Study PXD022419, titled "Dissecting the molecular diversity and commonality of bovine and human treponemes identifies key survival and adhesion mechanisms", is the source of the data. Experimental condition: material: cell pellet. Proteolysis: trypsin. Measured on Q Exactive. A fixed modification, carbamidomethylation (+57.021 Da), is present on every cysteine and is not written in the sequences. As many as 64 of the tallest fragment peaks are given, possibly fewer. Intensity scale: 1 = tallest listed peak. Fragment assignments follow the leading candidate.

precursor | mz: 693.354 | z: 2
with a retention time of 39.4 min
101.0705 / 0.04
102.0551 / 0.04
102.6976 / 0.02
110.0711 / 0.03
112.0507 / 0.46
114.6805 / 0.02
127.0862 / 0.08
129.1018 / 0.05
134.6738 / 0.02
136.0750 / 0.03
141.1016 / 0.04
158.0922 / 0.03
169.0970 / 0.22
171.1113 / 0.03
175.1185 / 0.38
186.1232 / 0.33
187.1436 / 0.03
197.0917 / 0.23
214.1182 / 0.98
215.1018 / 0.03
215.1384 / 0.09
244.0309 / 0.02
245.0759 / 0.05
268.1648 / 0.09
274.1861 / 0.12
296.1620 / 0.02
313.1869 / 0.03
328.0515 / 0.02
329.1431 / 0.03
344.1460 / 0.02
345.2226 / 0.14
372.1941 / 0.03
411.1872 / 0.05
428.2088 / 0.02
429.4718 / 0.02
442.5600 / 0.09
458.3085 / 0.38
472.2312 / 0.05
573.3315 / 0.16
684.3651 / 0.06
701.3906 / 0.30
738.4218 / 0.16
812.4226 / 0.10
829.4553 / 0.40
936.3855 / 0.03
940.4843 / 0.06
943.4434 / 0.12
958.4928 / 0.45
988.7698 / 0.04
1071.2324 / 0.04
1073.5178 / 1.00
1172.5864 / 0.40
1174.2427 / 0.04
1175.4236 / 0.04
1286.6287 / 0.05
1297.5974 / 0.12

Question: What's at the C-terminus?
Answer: R (arginine).

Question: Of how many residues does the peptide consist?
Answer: It contains 12 residues.

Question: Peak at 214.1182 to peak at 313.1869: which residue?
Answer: The step is 99.0687; valine (V) has residue mass 99.0684 and matches it.

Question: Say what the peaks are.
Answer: 175.1185 (y1); 274.1861 (y2); 345.2226 (y3); 458.3085 (y4); 573.3315 (y5); 701.3906 (y6); 829.4553 (y7); 958.4928 (y8); 1073.5178 (y9); 1172.5864 (y10); 1286.6287 (y11); 214.1182 (b2); 313.1869 (b3); 428.2088 (b4); 158.0922 (y1-NH3); 684.3651 (y6-NH3); 812.4226 (y7-NH3); 940.4843 (y8-H2O); 197.0917 (b2-NH3); 296.1620 (b3-NH3); 411.1872 (b4-NH3); 186.1232 (a2); 171.1113 (internal AV); 215.1018 (internal VD); 245.0759 (internal DE); 329.1431 (internal NVD); 344.1460 (internal VDE); 101.0705 (imm Q); 102.0551 (imm E)

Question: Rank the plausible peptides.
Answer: VNVDEQQDLAVR
Chance of being right: 99%

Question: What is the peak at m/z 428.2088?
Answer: m/z 428.2088: b4, the first 4 residues (VNVD), charge 1+.

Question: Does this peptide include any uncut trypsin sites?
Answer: None were missed.